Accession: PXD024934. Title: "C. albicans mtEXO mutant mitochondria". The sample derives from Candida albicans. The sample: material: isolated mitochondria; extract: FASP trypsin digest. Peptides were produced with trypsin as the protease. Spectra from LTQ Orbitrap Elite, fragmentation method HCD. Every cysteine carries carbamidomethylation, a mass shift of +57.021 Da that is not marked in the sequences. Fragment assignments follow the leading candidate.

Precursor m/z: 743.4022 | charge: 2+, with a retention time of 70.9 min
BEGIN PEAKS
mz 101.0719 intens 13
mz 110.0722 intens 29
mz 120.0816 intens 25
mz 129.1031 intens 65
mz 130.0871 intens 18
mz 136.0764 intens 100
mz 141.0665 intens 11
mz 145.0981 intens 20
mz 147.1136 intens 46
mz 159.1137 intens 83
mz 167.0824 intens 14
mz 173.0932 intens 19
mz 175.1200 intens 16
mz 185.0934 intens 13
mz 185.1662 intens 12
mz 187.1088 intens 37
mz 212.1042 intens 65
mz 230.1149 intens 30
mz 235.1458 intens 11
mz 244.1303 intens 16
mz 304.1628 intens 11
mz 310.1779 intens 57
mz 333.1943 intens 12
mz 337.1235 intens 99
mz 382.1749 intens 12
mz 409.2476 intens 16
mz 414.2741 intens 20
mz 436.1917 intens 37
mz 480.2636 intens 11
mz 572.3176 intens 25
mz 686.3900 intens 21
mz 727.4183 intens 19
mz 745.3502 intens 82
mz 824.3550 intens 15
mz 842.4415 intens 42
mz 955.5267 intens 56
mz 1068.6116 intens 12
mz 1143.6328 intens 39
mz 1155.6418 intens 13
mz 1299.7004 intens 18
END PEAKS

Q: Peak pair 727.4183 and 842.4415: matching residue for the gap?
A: The gap amounts to 115.0232; the matching residue is aspartate (D) at residue mass 115.0269.

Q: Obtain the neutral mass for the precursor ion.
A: From (m/z − 1.00728) × 2 we get 1484.790 Da.

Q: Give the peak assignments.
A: 147.1136: y1; 414.2741: y4; 727.4183: y7; 842.4415: y8; 955.5267: y9; 1068.6116: y10; 1155.6418: y11; 1299.7004: y13; 187.1088: b2; 244.1303: b3; 129.1031: y1-18; 130.0871: y1-17; 159.1137: a2; 101.0719: imm. Q

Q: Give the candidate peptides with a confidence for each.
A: SVGSSIIDANQGPIK (0.99)

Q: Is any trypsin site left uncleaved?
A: The peptide contains none.

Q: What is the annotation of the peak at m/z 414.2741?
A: Peak at m/z 414.2741, assigned y4: the last 4 residues (GPIK), charge 1+.